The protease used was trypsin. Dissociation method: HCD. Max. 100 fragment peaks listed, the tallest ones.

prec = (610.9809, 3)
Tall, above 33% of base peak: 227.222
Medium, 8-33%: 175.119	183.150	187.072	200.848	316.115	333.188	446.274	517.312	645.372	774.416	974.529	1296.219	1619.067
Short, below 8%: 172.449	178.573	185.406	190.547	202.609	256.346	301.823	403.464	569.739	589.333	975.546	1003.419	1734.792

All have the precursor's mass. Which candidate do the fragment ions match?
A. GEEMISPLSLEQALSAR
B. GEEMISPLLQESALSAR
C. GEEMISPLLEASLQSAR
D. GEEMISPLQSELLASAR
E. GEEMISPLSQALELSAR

Answer: A (GEEMISPLSLEQALSAR).

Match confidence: 99%
Fragment matches:
mz,ion
175.119,y1
333.188,y3
446.274,y4
517.312,y5
645.372,y6
774.416,y7
974.529,y9
187.072,b2
316.115,b3